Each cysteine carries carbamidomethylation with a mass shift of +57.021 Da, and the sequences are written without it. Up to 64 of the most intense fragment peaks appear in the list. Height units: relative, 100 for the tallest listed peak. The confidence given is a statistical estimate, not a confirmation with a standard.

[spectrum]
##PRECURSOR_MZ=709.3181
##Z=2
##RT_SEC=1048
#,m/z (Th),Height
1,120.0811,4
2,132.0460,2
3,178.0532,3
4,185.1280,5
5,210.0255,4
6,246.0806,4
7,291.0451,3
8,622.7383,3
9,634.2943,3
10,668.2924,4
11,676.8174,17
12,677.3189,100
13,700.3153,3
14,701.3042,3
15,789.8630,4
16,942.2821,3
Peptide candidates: unassigned
Neutral mass: 1416.622 Da

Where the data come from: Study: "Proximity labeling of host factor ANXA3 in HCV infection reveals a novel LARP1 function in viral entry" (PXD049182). SILAC-labeled Huh7.5 cells, biotin labeling, streptavidin pull-down of mixed light/heavy lysates, SDS-PAGE and in-gel trypsin digestion; nanoAcquity C18 60 min gradient, Q Exactive DDA top15 HCD. enzyme=trypsin. For these measurements the instrument was Q Exactive and fragmentation was done by HCD.